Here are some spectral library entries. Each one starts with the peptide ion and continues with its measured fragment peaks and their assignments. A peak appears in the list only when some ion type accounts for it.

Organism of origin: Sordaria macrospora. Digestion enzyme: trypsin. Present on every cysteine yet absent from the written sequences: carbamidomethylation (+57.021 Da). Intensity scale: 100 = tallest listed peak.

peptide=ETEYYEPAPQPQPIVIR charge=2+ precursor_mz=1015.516
175.119 ... 4% [y1]
213.087 ... 4% [b2-H2O]
226.118 ... 7% [int(PQ)]
231.097 ... 3% [b2]
265.118 ... 2% [int(EY-CO)]
288.203 ... 4% [y2]
293.113 ... 11% [int(EY)]
299.139 ... 4% [int(YY-CO)]
327.133 ... 4% [int(YY)]
342.129 ... 11% [b3-H2O]
360.140 ... 10% [b3]
376.151 ... 2% [int(TEY-H2O)]
387.271 ... 3% [y3]
394.160 ... 3% [int(TEY)]
394.210 ... 3% [int(PAPQ)]
438.169 ... 1% [int(EYY-H2O)]
451.231 ... 1% [int(PQPQ)]
456.175 ... 4% [int(EYY)]
495.207 ... 3% [a4]
505.191 ... 9% [b4-H2O]
523.201 ... 5% [b4]
557.225 ... 1% [int(TEYY)]
585.216 ... 2% [int(EYYE)]
597.408 ... 10% [y5]
619.321 ... 1% [int(PAPQPQ)]
658.271 ... 3% [a5]
668.256 ... 5% [b5-H2O]
686.267 ... 3% [b5]
797.300 ... 3% [b6-H2O]
815.309 ... 3% [b6]
822.519 ... 25% [y7]
950.578 ... 2% [y8]
1030.606 ... 1% [y9-NH3]
1047.627 ... 45% [y9]
1118.671 ... 6% [y10]
1198.688 ... 1% [y11-NH3]
1215.720 ... 100% [y11]
1326.748 ... 2% [y12-H2O]
1344.759 ... 18% [y12]
1507.826 ... 7% [y13]
1508.829 ... 9% [y13 isotope]
Reliability: 0.99

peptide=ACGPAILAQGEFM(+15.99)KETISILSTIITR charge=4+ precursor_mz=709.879
201.123 ... 2% [int(IS)]
226.119 ... 2% [int(GPA)]
232.076 ... 9% [b2]
276.165 ... 3% [y2]
289.097 ... 2% [b3]
372.222 ... 3% [y3-NH3]
386.151 ... 2% [b4]
389.251 ... 17% [y3]
457.188 ... 5% [b5]
502.334 ... 15% [y4]
570.269 ... 22% [b6]
603.378 ... 25% [y5]
683.350 ... 13% [b7]
690.410 ... 100% [y6]
754.383 ... 3% [b8]
803.498 ... 51% [y7]
1003.611 ... 20% [y9]
Reliability: 0.99

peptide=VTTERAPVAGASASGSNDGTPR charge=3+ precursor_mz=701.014
169.133 ... 2% [int(PV-CO)]
173.128 ... 6% [a2]
175.119 ... 5% [y1]
197.129 ... 1% [int(PV)]
198.087 ... 6% [int(GAS-H2O)]
201.123 ... 8% [b2]
216.099 ... 2% [int(GAS)]
246.108 ... 2% [int(SAS)]
255.146 ... 7% [y2-NH3]
268.165 ... 1% [int(APV)]
272.171 ... 20% [y2]
373.218 ... 2% [y3]
412.231 ... 3% [y4-H2O]
427.741 ... 2% [b8 2+]
430.240 ... 32% [y4]
436.695 ... 2% [y9-H2O 2+]
463.261 ... 1% [b9 2+]
545.269 ... 8% [y5]
587.316 ... 3% [b5]
658.349 ... 11% [b6]
659.315 ... 15% [y6]
746.343 ... 25% [y7]
755.403 ... 3% [b7]
803.364 ... 65% [y8]
854.470 ... 24% [b8]
872.380 ... 11% [y9-H2O]
890.394 ... 100% [y9]
925.511 ... 24% [b9]
942.452 ... 3% [y20-NH3 2+]
943.414 ... 3% [y10-H2O]
961.434 ... 27% [y10]
982.529 ... 32% [b10]
992.969 ... 2% [y21-NH3 2+]
1025.568 ... 11% [a11]
1030.445 ... 5% [y11-H2O]
1048.469 ... 26% [y11]
1053.567 ... 36% [b11]
1122.593 ... 16% [b12-H2O]
1123.580 ... 2% [b12-NH3]
1140.592 ... 7% [b12]
1183.635 ... 3% [a13]
1211.622 ... 6% [b13]
Reliability: 0.99